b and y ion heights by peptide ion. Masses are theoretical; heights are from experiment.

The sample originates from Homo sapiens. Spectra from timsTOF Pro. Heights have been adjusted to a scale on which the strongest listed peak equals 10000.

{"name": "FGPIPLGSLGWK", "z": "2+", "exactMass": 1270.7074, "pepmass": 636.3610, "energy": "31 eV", "data": {"857.4880": [10000, "y8"], "625.3708": [3311, "b6"], "302.1499": [3181, "b3"], "1124.6462": [2142, "y11"], "590.3297": [2078, "y5"], "415.2340": [1364, "b4"], "647.3511": [649, "y6"], "1067.6248": [649, "y10"], "760.4352": [584, "y7"]}}

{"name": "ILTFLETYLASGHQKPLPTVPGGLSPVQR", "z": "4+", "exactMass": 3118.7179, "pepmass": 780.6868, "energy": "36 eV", "data": {"505.2931": [10000, "y10^2+"], "910.5105": [8306, "y9"], "455.7589": [7998, "y9^2+"], "813.4577": [7690, "y8"], "717.4182": [6924, "b6"], "1207.6793": [6309, "y12"], "586.3307": [5386, "y5"], "756.4363": [5078, "y7"], "1009.5789": [4922, "y10"], "1165.6504": [3999, "b10"], "699.4148": [1538, "y6"]}}

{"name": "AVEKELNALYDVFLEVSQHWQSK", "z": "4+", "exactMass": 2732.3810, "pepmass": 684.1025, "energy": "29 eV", "data": {"694.8515": [10000, "y11^2+"], "564.7753": [9116, "y9^2+"], "744.3857": [7080, "y12^2+"], "362.2034": [5308, "y3"], "428.2322": [5308, "b8^2+"], "500.2540": [5132, "y8^2+"], "784.4199": [3894, "b7"], "548.2827": [3362, "y4"], "968.5411": [2212, "b9"], "883.4308": [2035, "y14^2+"], "999.5007": [1858, "y8"], "670.3770": [1593, "b6"], "855.4570": [1151, "b8"], "1241.6273": [1062, "y10"], "685.3416": [974, "y5"], "801.8992": [974, "y13^2+"], "1089.0549": [974, "y18^2+"]}}

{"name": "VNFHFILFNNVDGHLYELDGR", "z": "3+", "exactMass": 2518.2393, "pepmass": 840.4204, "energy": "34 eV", "data": {"232.1404": [10000, "y2"], "637.3122": [6216, "y11^2+"], "645.3143": [6216, "b5"], "865.4414": [6035, "y7"], "498.2459": [5947, "b4"], "1011.5076": [5674, "y17^2+"], "1144.5604": [5586, "b19^2+"], "623.8220": [5405, "b10^2+"], "752.3574": [4956, "y6"], "751.3552": [4866, "y13^2+"], "824.8893": [4595, "y14^2+"], "937.9734": [4595, "y16^2+"], "881.4314": [4055, "y15^2+"], "673.3562": [3875, "b11^2+"], "827.9099": [3694, "b14^2+"], "587.7780": [3333, "y10^2+"], "530.2645": [3154, "y9^2+"], "1080.0371": [3064, "y18^2+"], "1002.5003": [2522, "y8"], "566.8005": [2433, "b9^2+"], "460.2514": [2343, "y4"], "871.4825": [1892, "b7"], "884.4519": [1802, "b15^2+"], "1174.5487": [1802, "y10"], "758.3984": [1621, "b6"], "1018.5509": [1621, "b8"], "589.2940": [811, "y5"]}}

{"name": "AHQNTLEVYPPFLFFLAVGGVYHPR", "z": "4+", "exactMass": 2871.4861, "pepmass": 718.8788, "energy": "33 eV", "data": {"908.9985": [10000, "y16^2+"], "393.2063": [9907, "y7^2+"], "785.4053": [7407, "y7"], "442.7405": [7036, "y8^2+"], "794.3792": [6113, "b7"], "893.4476": [5835, "b8"], "728.3839": [5742, "y6"], "671.3624": [5649, "y5"], "1056.5109": [5186, "b9"], "451.2048": [5000, "b4"], "552.2525": [4722, "b5"], "1362.7317": [4722, "y12"], "397.6932": [4260, "b7^2+"], "409.2306": [4260, "y3"], "860.4721": [4167, "y15^2+"], "447.2274": [4075, "b8^2+"], "572.2939": [3518, "y4"], "955.5108": [3425, "y9"], "1215.6633": [3333, "y11"], "990.5302": [3240, "y17^2+"], "681.8695": [3147, "y12^2+"], "665.3365": [2686, "b6"], "884.4737": [2314, "y8"], "1475.8158": [2222, "y13"], "1068.5948": [1852, "y10"], "608.3353": [833, "y11^2+"]}}

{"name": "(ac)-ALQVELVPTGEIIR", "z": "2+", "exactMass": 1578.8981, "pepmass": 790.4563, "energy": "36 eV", "data": {"785.4516": [10000, "y7"], "696.3926": [5859, "b6"], "454.2660": [5415, "b4"], "1225.7151": [3884, "y11"], "884.5200": [3821, "y8"], "355.1976": [2930, "b3"], "583.3086": [1592, "b5"], "997.6041": [1401, "y9"], "227.1390": [1274, "b2"], "1126.6466": [1274, "y10"], "795.4611": [573, "b7"]}}

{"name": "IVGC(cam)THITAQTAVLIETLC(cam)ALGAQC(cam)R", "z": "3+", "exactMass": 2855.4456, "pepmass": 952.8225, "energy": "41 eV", "data": {"591.2668": [10000, "y5"], "676.8532": [8525, "b13^2+"], "854.4586": [5483, "b16^2+"], "789.9373": [5254, "b15^2+"], "534.2453": [5117, "y4"], "463.2082": [4700, "y3"], "935.4186": [3872, "y8"], "627.3190": [3687, "b12^2+"], "1077.0583": [3271, "b20^2+"], "541.2766": [3135, "b10^2+"], "524.7549": [2810, "y9^2+"], "775.3879": [2810, "y7"], "335.1496": [2673, "y2"], "781.4025": [2673, "b7"], "1048.5027": [2581, "y9"], "1041.5398": [2212, "b19^2+"], "733.3952": [2028, "b14^2+"], "952.4901": [1981, "y17^2+"], "575.2788": [1890, "y10^2+"], "591.8004": [1797, "b11^2+"], "961.5244": [1752, "b18^2+"], "1081.5459": [1752, "b10"], "1253.6307": [1613, "b12"], "904.9824": [1567, "b17^2+"], "1391.6770": [1567, "y12"], "1352.6991": [1428, "b13"], "888.4608": [1337, "y16^2+"], "1149.5503": [1106, "y10"], "1578.8672": [1014, "b15"], "953.4873": [968, "b9"], "1465.7832": [922, "b14"], "1278.5929": [599, "y11"], "1504.7611": [599, "y13"], "704.3508": [507, "y6"], "882.4502": [507, "b8"], "668.3185": [461, "b6"]}}

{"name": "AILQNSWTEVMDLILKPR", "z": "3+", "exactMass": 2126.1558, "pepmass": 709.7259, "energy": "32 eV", "data": {"851.4532": [10000, "y14^2+"], "400.2667": [7363, "y3"], "298.2125": [6729, "b3"], "915.4825": [6729, "y15^2+"], "972.0246": [6636, "y16^2+"], "370.2631": [6548, "y6^2+"], "657.8762": [6182, "y11^2+"], "750.9158": [5728, "y12^2+"], "272.1717": [5181, "y2"], "794.4318": [5093, "y13^2+"], "854.5458": [5000, "y7"], "627.3461": [4546, "b6"], "985.5863": [4363, "y8"], "739.5189": [4272, "y6"], "513.3508": [2546, "y4"], "1587.8563": [2546, "y13"], "1084.6547": [2181, "y9"], "1314.7450": [2091, "y11"], "493.2968": [2000, "y8^2+"], "540.3140": [1091, "b5"], "542.8310": [1000, "y9^2+"], "626.4348": [909, "y5"], "426.2711": [818, "b4"], "1043.5156": [818, "b9"], "1213.6973": [818, "y10"]}}

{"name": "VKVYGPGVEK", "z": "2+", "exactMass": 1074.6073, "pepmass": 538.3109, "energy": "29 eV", "data": {"848.4512": [10000, "y8"], "749.3828": [6333, "y7"], "586.3195": [5669, "y6"], "490.3024": [5200, "b4"], "529.2980": [5132, "y5"], "228.1707": [4734, "b2"], "327.2391": [3267, "b3"], "547.3239": [2866, "b5"], "701.3981": [1934, "b7"], "276.1554": [1200, "y2"]}}

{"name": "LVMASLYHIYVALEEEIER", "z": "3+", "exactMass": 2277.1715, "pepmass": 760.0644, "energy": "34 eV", "data": {"1033.5168": [10000, "y17^2+"], "832.4199": [8716, "y13^2+"], "213.1598": [8164, "b2"], "675.3308": [7524, "y5"], "932.4780": [7339, "y15^2+"], "344.2002": [6421, "b3"], "502.2694": [6421, "b5"], "804.3734": [5962, "y6"], "417.2456": [5415, "y3"], "988.4946": [5229, "y8"], "1028.5597": [4587, "b9"], "1083.0510": [4587, "y18^2+"], "459.2324": [4495, "y7^2+"], "596.3152": [4312, "b10^2+"], "750.8883": [4128, "y12^2+"], "1087.5630": [3853, "y9"], "681.3679": [3669, "b12^2+"], "967.9965": [3669, "y16^2+"], "915.4757": [3579, "b8"], "415.2374": [3394, "b4"], "1500.7693": [3210, "y12"], "645.8494": [3120, "b11^2+"], "546.2882": [2568, "y4"], "917.4575": [2385, "y7"], "1250.6263": [2294, "y10"], "1363.7103": [2202, "y11"], "1191.6230": [917, "b10"], "1361.7286": [826, "b12"]}}

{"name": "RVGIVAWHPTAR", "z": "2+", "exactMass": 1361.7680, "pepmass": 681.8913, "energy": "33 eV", "data": {"838.4318": [10000, "y7"], "937.5002": [8184, "y8"], "919.5261": [8066, "b8"], "246.1561": [6934, "y2"], "1107.6058": [4319, "y10"], "596.3879": [3523, "b6"], "1188.6637": [3523, "b11"], "581.3154": [2842, "y5"], "1206.6742": [1023, "y11"]}}

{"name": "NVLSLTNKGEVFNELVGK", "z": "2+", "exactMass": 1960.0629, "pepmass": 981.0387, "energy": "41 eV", "data": {"414.2347": [10000, "b4"], "1155.6368": [7822, "b11"], "806.4407": [6538, "y7"], "416.2867": [6025, "y4"], "1219.6681": [6025, "y11"], "659.3723": [4871, "y6"], "327.2027": [4614, "b3"], "1091.5731": [4231, "y10"], "1034.5516": [3845, "y9"], "1333.7111": [3206, "y12"], "905.5091": [2820, "y8"], "1547.8428": [2307, "y14"], "870.5043": [1282, "b8"], "1056.5684": [1154, "b10"]}}

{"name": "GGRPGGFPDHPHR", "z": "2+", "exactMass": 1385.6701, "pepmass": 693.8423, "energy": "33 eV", "data": {"546.2896": [10000, "y4"], "409.2306": [7710, "y3"], "1212.5657": [5415, "b12"], "841.3951": [5000, "b9"], "978.4540": [2084, "b10"], "1116.5333": [1250, "y10"], "629.3154": [938, "b7"]}}